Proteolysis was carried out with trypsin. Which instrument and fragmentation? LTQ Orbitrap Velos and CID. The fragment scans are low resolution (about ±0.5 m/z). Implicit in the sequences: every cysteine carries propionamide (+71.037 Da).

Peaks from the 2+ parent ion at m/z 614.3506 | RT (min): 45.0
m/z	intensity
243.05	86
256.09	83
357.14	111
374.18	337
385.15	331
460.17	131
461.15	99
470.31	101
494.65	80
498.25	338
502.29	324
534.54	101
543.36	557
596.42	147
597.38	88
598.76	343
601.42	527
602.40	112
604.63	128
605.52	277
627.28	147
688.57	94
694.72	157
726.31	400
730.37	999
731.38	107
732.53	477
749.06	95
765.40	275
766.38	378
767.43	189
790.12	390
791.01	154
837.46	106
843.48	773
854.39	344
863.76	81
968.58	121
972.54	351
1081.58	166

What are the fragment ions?
374.18	y3 +NLK
502.29	y4 +Q
601.42	y5 +V
730.37	y6 +E
843.48	y7 +I
972.54	y8 +E
543.36	y9++ +L
256.09	b3 +AAL
385.15	b4 +E
498.25	b5 +I
627.28	b6 +E
726.31	b7 +V
854.39	b8 +Q
968.58	b9 +N
1081.58	b10 +L
837.46	b8-NH3
470.31	a5
357.14	a4 or y3-NH3
605.52	parent-H2O++
602.40	y5 M+1
731.38	y6 M+1

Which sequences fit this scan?
AALEIEVQNLK, probability 99%